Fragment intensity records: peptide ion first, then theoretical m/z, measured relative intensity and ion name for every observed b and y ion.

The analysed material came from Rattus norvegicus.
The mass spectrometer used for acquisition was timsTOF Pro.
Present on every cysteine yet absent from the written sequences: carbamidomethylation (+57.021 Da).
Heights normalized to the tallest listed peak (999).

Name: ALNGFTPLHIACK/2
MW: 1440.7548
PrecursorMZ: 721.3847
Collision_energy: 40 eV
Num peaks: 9
307.143 978 y2
378.181 552 y3
491.265 489 y4
628.324 999 y5
741.408 354 y6
838.460 541 y7
939.508 333 y8
1086.576 385 y9
1143.598 583 y10

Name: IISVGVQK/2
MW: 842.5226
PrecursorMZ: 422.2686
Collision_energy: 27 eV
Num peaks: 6
275.171 360 y2
374.240 319 y3
431.261 506 y4
530.330 242 y5
617.362 999 y6
730.446 228 y7

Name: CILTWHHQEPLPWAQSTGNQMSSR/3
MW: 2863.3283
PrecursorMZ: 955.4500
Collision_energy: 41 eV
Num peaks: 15
603.280 641 b9++
708.348 208 b11++
725.331 616 y13++
779.346 158 y7
811.392 325 b6
849.914 191 b13++
880.394 549 y8
948.451 658 b7
949.462 466 b15++
967.426 366 y9
1027.479 616 y18++
1129.034 999 b19++
1166.522 216 y11
1296.114 516 y22++
1415.689 583 b11

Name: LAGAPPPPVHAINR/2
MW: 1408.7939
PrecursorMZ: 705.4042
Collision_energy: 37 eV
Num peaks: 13
242.150 659 b3
313.187 999 b4
402.246 266 y3
410.240 361 b5
507.293 701 b6
610.342 563 y5
709.410 691 y6
800.466 117 b9
806.463 500 y7
903.516 542 y8
1000.569 701 y9
1097.621 819 y10
1225.680 213 y12

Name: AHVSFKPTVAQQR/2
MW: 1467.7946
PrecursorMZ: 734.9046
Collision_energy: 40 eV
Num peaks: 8
308.172 929 b3
395.204 999 b4
670.367 718 b6
799.442 844 y7
927.537 464 y8
1074.605 689 y9
1161.637 253 y10
1260.706 676 y11

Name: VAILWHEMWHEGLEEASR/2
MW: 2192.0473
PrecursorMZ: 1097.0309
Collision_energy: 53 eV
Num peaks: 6
462.231 999 y4
583.360 287 b5
720.419 279 b6
761.379 344 y7
890.421 328 y8
1027.480 410 y9

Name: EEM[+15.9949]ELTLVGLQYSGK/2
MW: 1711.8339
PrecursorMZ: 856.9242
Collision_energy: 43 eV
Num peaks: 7
535.170 635 b4
648.255 495 b5
752.394 999 y7
851.462 411 y8
961.455 476 b8
964.546 541 y9
1065.594 299 y10

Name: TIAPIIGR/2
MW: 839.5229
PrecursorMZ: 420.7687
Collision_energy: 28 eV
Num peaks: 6
286.176 186 b3
345.224 375 y3
458.309 189 y4
555.361 624 y5
626.398 999 y6
739.482 153 y7